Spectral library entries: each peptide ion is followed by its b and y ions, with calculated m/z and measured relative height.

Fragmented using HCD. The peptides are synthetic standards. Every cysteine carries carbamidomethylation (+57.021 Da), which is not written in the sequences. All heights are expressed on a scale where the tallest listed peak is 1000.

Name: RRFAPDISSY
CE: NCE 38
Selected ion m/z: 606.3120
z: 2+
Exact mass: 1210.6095
mass/charge  rel_int  label
182.081  110  y(1)+
269.113  89  y(2)+
313.210  12  b(2)+
314.688  21  b(5)++
356.145  9  y(3)+
372.201  1000  b(6)++
428.743  34  b(7)++
460.278  5  b(3)+
472.259  62  b(8)++
515.775  32  b(9)++
531.315  11  b(4)+
628.368  6  b(5)+
681.309  5  y(6)+
743.395  21  b(6)+
752.346  2  y(7)+
856.479  6  b(7)+
943.511  3  b(8)+
1030.543  1  b(9)+
1055.516  2  y(9)+
//

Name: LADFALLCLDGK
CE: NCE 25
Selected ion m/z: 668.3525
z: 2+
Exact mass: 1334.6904
mass/charge  rel_int  label
147.113  29  y(1)+
185.128  569  b(2)+
204.134  182  y(2)+
300.155  714  b(3)+
319.161  206  y(3)+
353.184  10  y(6)++
409.726  8  y(7)++
432.245  150  y(4)+
445.244  28  y(8)++
447.224  246  b(4)+
518.261  424  b(5)+
518.778  33  y(9)++
576.292  32  y(10)++
592.276  712  y(5)+
611.810  17  y(11)++
631.345  303  b(6)+
705.360  1000  y(6)+
744.429  118  b(7)+
818.444  999  y(7)+
889.481  899  y(8)+
904.460  49  b(8)+
1017.544  23  b(9)+
1036.550  351  y(9)+
1132.571  35  b(10)+
1151.577  836  y(10)+
1189.592  7  b(11)+
1222.614  227  y(11)+
//

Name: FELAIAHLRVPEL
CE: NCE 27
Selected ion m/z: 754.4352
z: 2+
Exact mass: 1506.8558
mass/charge  rel_int  label
132.102  49  y(1)+
277.118  498  b(2)+
358.197  707  y(3)+
390.202  397  b(3)+
432.259  48  y(7)++
457.266  144  y(4)+
461.239  519  b(4)+
467.777  63  y(8)++
524.319  148  y(9)++
526.306  118  b(9)++
559.838  297  y(10)++
574.324  154  b(5)+
575.840  130  b(10)++
613.367  349  y(5)+
616.380  639  y(11)++
624.367  50  b(11)++
645.361  122  b(6)+
680.901  109  y(12)++
688.888  307  b(12)++
726.451  378  y(6)+
782.420  195  b(7)+
863.510  636  y(7)+
895.504  159  b(8)+
934.547  1000  y(8)+
1047.631  445  y(9)+
1051.605  141  b(9)+
1118.668  233  y(10)+
1150.673  474  b(10)+
1231.752  142  y(11)+
//

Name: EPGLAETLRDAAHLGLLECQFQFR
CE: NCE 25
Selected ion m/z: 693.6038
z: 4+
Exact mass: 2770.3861
mass/charge  rel_int  label
175.119  120  y(1)+
225.627  20  y(3)++
227.103  28  b(2)+
299.161  157  y(4)++
322.187  318  y(2)+
363.190  64  y(5)++
443.205  383  y(6)++
450.246  767  y(3)+
507.727  42  y(7)++
540.277  22  y(13)+++
548.962  14  b(16)+++
564.269  35  y(8)++
586.656  13  b(17)+++
597.314  935  y(4)+
629.671  35  b(18)+++
654.332  28  y(16)+++
692.027  26  y(17)+++
705.864  37  y(11)++
725.373  477  y(5)+
725.700  68  b(20)+++
725.709  68  y(18)+++
768.723  404  y(19)+++
774.393  19  y(12)++
792.402  1000  y(20)+++
809.912  19  y(13)++
811.420  17  b(8)+
822.939  20  b(16)++
830.097  32  y(21)+++
845.430  17  y(14)++
849.104  397  y(22)+++
879.481  20  b(17)++
881.455  26  y(23)+++
885.404  337  y(6)+
944.002  22  b(18)++
1014.446  141  y(7)+
1024.017  17  b(19)++
1127.530  55  y(8)+
1152.581  19  y(19)++
1161.581  24  b(21)++
1297.636  32  y(10)+
1410.720  14  y(11)+
//